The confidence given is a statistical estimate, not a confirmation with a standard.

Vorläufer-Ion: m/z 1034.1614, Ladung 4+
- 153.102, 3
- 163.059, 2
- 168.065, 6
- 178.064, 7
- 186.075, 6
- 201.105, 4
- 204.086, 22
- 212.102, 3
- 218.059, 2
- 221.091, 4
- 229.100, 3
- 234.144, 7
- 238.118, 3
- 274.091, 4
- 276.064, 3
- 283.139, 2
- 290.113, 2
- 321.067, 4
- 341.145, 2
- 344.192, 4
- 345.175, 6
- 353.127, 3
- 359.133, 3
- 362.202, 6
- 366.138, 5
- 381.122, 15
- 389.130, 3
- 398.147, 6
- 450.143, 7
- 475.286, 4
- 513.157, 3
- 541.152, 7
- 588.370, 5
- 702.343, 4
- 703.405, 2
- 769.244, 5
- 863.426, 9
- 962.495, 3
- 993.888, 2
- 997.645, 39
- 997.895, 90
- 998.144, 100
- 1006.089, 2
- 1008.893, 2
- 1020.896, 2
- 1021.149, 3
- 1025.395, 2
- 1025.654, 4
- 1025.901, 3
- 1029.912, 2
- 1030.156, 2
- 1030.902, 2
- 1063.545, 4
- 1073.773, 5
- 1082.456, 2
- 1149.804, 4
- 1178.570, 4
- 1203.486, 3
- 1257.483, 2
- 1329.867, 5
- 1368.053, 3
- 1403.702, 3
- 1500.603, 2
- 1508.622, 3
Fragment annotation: no ion series assigned
Ranking: no reliable match
Neutral mass: 4132.616 Da

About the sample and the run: Digest: trypsin. Peptide fragmentation: HCD.